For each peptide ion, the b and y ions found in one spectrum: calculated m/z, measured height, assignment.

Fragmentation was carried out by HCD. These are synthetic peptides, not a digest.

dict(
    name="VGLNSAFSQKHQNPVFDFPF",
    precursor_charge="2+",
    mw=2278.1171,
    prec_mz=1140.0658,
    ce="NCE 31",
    data={263.139: (999, "y2+"), 270.181: (69, "b3+"), 384.224: (81, "b4+"), 410.207: (225, "y3+"), 471.256: (23, "b5+"), 542.293: (32, "b6+"), 649.336: (27, "b12++"), 689.362: (30, "b7+"), 706.357: (249, "b13++"), 754.884: (90, "b14++"), 776.394: (21, "b8+"), 795.889: (26, "y13++"), 804.418: (213, "b15++"), 868.424: (157, "y7+"), 869.423: (112, "y14++"), 877.952: (155, "b16++"), 904.452: (58, "b9+"), 935.466: (820, "b17++"), 1009.000: (447, "b18++"), 1032.547: (31, "b10+"), 1057.526: (62, "b19++"), 1247.584: (32, "y10+"), 1297.665: (108, "b12+"), 1411.708: (203, "b13+"), 1590.770: (34, "y13+"), 1607.829: (30, "b15+")}
)

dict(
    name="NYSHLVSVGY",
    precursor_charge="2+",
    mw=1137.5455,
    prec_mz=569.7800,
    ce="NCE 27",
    data={182.081: (722, "y1+"), 239.103: (999, "y2+"), 278.114: (40, "b2+"), 338.171: (76, "y3+"), 357.682: (11, "b6++"), 401.198: (46, "b7++"), 425.203: (45, "y4+"), 479.243: (11, "b9++"), 502.204: (97, "b4+"), 524.271: (30, "y5+"), 615.289: (289, "b5+"), 714.357: (432, "b6+"), 774.414: (13, "y7+"), 801.389: (311, "b7+"), 861.446: (63, "y8+"), 900.457: (158, "b8+"), 957.479: (302, "b9+")}
)

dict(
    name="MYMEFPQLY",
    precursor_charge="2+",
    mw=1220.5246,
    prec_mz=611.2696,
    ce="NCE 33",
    data={182.081: (999, "y1+"), 295.111: (519, "b2+"), 295.165: (306, "y2+"), 426.152: (201, "b3+"), 520.277: (408, "y4+"), 555.194: (368, "b4+"), 702.263: (468, "b5+")}
)

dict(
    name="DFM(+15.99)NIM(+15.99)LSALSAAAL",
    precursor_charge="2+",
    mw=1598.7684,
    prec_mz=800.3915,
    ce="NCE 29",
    data={132.102: (555, "y1+"), 203.139: (886, "y2+"), 263.103: (153, "b2+"), 274.176: (171, "y3+"), 345.213: (110, "y4+"), 410.138: (401, "b3+"), 432.245: (108, "y5+"), 524.181: (442, "b4+"), 637.265: (999, "b5+"), 784.300: (469, "b6+"), 897.384: (440, "b7+"), 984.417: (380, "b8+"), 1055.454: (786, "b9+"), 1168.538: (146, "b10+")}
)

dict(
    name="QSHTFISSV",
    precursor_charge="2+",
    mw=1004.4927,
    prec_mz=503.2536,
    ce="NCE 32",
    data={118.086: (645, "y1+"), 205.118: (999, "y2+"), 292.150: (126, "y3+"), 301.140: (53, "b5++"), 353.157: (141, "b3+"), 401.198: (14, "b7++"), 454.204: (253, "b4+"), 601.273: (593, "b5+"), 714.357: (349, "b6+"), 801.389: (122, "b7+"), 888.421: (56, "b8+")}
)

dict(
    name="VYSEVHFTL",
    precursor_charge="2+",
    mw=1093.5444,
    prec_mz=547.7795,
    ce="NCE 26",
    data={132.102: (95, "y1+"), 233.150: (37, "y2+"), 263.139: (255, "b2+"), 350.171: (35, "b3+"), 498.245: (73, "y8++"), 517.277: (92, "y4+"), 616.345: (82, "y5+"), 715.341: (28, "b6+"), 745.388: (49, "y6+"), 832.420: (999, "y7+"), 963.457: (34, "b8+"), 995.483: (335, "y8+")}
)

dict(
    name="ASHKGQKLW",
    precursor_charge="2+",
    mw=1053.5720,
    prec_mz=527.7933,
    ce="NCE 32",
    data={205.097: (860, "y1+"), 296.135: (404, "b3+"), 318.181: (194, "y2+"), 369.206: (381, "b7++"), 424.230: (182, "b4+"), 425.748: (999, "b8++"), 448.759: (791, "y7++"), 631.356: (505, "y5+"), 737.405: (353, "b7+"), 759.451: (473, "y6+"), 850.489: (309, "b8+")}
)